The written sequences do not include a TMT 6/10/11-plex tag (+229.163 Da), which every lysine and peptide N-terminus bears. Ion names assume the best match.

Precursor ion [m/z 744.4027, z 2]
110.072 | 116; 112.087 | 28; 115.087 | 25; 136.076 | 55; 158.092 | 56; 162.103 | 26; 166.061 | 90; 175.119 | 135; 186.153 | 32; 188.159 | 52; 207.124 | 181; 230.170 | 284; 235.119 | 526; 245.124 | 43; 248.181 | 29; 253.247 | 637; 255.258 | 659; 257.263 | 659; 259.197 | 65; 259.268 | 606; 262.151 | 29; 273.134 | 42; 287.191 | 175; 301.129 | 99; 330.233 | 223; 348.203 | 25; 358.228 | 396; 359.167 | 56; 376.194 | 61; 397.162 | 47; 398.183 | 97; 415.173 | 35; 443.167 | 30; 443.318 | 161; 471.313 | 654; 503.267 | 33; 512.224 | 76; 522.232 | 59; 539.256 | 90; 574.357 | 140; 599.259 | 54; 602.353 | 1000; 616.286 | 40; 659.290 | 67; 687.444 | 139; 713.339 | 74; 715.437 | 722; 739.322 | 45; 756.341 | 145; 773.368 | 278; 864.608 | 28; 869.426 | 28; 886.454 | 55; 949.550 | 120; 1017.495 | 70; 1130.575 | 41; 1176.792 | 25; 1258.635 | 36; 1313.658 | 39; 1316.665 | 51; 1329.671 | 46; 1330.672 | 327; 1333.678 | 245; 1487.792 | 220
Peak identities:
ion	m/z
immonium H	110.072
immonium R-NH3	112.087
immonium Y	136.076
y1-NH3	158.092
y1	175.119
int(PH-CO)	207.124
intact tag	230.170
int(PH)	235.119
y2-NH3	245.124
a1	259.197
y2	262.151
int(HY-CO)	273.134
b1	287.191
int(HY)	301.129
a2	330.233
int(LPH)	348.203
b2	358.228
y3-NH3	359.167
y3	376.194
int(PHY)	398.183
int(HYN)	415.173
a3	443.318
b3	471.313
int(PHYN)	512.224
y4-NH3	522.232
y4	539.256
a4	574.357
int(PHYNS)	599.259
b4	602.353
y5-NH3	659.290
a5	687.444
b5	715.437
y6-NH3	756.341
y6	773.368
y7-NH3	869.426
y7	886.454
b7	949.550
y8	1017.495
y9	1130.575
precursor	1487.792
Peptide call: GALMLPHYNSR (prob. 99%)
Chemical formula: C63[13C]4H107N18[15N]O17S | Theoretical neutral mass: 1486.7918 Da | Bond coverage: 9 of 10 | Observed mass: 1486.791 Da | Residues whose order the peaks leave open: P6-H7

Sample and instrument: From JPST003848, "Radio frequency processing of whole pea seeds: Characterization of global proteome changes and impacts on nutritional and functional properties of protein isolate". Species of origin: Lathyrus oleraceus subsp. oleraceus. The sample: material: seed protein isolate. Enzyme: trypsin. These spectra were measured on Q Exactive.